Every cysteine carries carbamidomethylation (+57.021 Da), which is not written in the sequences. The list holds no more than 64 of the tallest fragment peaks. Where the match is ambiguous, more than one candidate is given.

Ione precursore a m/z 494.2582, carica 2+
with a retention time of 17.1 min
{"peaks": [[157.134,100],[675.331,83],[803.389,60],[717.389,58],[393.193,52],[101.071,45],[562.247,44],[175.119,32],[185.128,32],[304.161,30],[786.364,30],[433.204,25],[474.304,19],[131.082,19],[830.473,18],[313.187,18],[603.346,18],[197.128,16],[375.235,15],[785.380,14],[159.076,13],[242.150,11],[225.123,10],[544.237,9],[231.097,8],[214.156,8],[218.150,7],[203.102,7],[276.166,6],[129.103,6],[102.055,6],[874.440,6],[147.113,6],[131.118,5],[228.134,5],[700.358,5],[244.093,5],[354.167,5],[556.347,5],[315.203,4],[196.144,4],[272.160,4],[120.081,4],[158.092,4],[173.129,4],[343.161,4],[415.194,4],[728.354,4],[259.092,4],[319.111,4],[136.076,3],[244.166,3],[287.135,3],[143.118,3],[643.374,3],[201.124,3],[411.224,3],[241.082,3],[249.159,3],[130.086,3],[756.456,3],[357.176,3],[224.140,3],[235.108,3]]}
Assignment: ALQLEEER
Assignment confidence: near certain
Theoretical neutral mass: 986.5033 Da
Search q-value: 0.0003
Protein match: Ezrin (EZR, P15311)
Location: 372-379
Species: Homo sapiens
Observed mass: 986.502 Da
Interpreted peaks: 157.13: a(2), 675.33: y(5), 803.39: y(6), 393.19: y(6)-18^2+, 101.07: imm(Q), 562.25: y(4), 175.12: y(1), 185.13: b(2), 304.16: y(2), 786.36: y(6)-17, 433.20: y(3), 313.19: b(3), 785.38: y(6)-18, 242.15: LQ internal, 544.24: y(4)-18, 231.10: EE-28 internal, 214.16: LQ-28 internal, 102.06: imm(E), 158.09: y(1)-17, 415.19: y(3)-18, 259.09: EE internal, 287.14: y(2)-17, 241.08: EE-18 internal
Probable co-eluting peptide: SAINEVVTR/2 at m/z 494.77, with 159.08: b(2), 272.16: b(3), 276.17: y(2), 375.24: y(3), 474.30: y(4), 603.35: y(5), 717.39: y(6), 830.47: y(7)

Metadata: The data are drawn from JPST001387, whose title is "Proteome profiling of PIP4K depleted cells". Species sampled: Homo sapiens. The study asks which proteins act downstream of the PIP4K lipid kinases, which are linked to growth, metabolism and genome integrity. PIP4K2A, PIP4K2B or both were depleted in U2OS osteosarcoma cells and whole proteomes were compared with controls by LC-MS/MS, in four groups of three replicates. Conditions of this sample: strain: U2OS; material: cells. The proteins underwent trypsin digestion. Spectra were acquired on Q Exactive.